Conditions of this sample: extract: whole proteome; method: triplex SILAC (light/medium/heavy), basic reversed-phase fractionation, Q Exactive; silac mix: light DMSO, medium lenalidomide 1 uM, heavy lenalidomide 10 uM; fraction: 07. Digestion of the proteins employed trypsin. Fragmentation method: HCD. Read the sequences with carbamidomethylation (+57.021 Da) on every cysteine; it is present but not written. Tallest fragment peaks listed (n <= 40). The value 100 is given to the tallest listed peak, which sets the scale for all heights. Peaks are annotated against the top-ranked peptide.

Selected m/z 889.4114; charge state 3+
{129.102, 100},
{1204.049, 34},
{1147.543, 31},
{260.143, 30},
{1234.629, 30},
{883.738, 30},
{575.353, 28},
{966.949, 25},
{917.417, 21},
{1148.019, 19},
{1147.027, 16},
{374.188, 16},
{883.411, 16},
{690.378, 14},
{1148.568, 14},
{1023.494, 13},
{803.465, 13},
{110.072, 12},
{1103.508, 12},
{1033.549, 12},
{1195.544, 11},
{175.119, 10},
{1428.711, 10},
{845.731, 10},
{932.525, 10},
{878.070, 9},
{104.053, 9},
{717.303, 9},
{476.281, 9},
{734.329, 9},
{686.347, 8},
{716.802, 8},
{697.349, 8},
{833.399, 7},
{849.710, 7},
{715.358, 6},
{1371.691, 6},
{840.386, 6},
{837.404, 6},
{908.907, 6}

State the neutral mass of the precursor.
2665.212 Da, where the mass equals 3 times (m/z − 1.00728).

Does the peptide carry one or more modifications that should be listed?
Modifications to report: none.

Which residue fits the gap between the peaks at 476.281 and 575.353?
The separation is 99.072, consistent with valine (V) at residue mass 99.068.

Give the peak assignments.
[(104.053, "immonium M"), (110.072, "immonium H"), (175.119, "y1"), (260.143, "b2"), (374.188, "b3"), (476.281, "y4"), (575.353, "y5"), (686.347, "y12^2+"), (690.378, "y6"), (716.802, "b12^2+"), (717.303, "b6-NH3"), (734.329, "b6"), (803.465, "y7"), (833.399, "b7"), (837.404, "y15^2+"), (845.731, "y22^3+"), (883.411, "precursor-H2O^3+"), (883.738, "precursor-NH3^3+"), (908.907, "y16-NH3^2+"), (917.417, "y16^2+"), (966.949, "y17^2+"), (1023.494, "y18^2+"), (1033.549, "y9"), (1103.508, "y19^2+"), (1147.027, "y20^2+"), (1195.544, "y21-NH3^2+"), (1204.049, "y21^2+"), (1234.629, "y11"), (1371.691, "y12"), (1428.711, "y13")]

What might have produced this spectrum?
MKNSCIVCNMGHSNTEIDVTSLR, confident, 99%